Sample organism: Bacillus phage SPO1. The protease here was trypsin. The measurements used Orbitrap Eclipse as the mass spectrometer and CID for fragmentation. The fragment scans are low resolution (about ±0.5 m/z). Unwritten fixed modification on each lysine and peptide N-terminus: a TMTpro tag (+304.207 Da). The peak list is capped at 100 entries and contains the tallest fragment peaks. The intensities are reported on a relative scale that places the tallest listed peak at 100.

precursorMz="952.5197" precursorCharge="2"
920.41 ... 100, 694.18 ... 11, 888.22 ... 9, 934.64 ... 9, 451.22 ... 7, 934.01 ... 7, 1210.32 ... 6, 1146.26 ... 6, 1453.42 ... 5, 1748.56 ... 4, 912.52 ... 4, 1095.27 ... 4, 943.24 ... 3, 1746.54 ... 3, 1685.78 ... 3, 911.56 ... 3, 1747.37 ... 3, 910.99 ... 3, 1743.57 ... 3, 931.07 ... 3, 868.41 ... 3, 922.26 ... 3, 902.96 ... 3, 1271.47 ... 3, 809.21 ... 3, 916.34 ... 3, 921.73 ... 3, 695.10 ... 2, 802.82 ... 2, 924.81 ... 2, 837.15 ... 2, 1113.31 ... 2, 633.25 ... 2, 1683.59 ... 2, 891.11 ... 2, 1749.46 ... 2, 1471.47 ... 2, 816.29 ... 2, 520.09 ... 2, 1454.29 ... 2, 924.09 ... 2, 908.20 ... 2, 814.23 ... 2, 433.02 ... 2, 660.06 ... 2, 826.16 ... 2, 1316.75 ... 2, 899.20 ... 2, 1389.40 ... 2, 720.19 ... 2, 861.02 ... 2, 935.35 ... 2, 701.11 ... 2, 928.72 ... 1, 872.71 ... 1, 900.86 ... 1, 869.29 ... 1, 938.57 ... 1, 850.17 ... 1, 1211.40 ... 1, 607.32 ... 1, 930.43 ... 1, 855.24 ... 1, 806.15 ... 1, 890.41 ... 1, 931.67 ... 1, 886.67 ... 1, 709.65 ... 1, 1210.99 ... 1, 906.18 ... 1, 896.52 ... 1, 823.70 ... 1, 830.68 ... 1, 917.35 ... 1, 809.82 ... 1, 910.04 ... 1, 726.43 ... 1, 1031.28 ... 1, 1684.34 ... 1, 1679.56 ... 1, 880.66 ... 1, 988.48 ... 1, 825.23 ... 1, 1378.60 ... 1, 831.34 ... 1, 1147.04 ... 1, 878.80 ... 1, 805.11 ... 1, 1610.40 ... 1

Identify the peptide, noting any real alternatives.
QSLSM[Oxidation]VEDSGVK (very high)

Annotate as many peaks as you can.
920.41 y6-H2O; 694.18 y4; 451.22 y1; 1210.32 b8; 1095.27 b7; 943.24 parent-H2O^2+; 1271.47 y9; 809.21 y5; 695.10 y4 13C; 633.25 b3

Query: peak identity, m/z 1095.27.
m/z 1095.27 is due to b7, that is, the first 7 residues (QSLSMVE), charge 1+.

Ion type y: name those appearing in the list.
y1, y4, y5 and y9.